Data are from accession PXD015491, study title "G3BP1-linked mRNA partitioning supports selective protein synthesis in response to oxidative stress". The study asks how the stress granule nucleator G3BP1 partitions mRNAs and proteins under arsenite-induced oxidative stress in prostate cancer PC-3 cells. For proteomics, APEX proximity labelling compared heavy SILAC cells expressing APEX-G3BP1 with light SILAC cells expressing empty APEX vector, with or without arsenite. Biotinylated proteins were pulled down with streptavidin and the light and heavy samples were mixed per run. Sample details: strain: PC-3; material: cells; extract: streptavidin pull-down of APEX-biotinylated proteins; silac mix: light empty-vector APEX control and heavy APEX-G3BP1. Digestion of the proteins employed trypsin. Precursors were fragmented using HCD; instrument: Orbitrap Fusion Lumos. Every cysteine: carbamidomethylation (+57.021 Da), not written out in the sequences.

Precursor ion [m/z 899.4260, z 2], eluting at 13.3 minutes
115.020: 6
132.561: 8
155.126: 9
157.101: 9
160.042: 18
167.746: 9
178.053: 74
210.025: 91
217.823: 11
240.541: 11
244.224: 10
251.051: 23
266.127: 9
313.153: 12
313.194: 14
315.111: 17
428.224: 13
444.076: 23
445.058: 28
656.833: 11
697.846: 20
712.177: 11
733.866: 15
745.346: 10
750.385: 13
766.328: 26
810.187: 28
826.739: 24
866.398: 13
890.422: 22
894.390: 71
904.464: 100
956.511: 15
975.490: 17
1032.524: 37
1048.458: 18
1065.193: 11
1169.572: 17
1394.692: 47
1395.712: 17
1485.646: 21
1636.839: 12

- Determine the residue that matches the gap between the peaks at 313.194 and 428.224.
  gap=115.030; residue=aspartate (D); residue mass=115.027

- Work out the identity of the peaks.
  * 155.126 = y1
* 313.194 = y3
* 315.111 = b3-H2O
* 428.224 = y4
* 697.846 = y15(2+)
* 750.385 = y8
* 766.328 = b7
* 890.422 = parent-H2O(2+)
* 894.390 = b9
* 904.464 = y10
* 975.490 = y11
* 1032.524 = y12
* 1048.458 = b11
* 1169.572 = y13
* 1394.692 = y15
* 1485.646 = b16

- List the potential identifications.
  * ATCAPQHGAPGPGPADASK(+8)	99%

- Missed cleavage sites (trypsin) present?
  Zero.

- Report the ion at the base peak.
  The identity of the m/z 904.464 peak is y10: the last 10 residues (PGPGPADASK), charge 1+.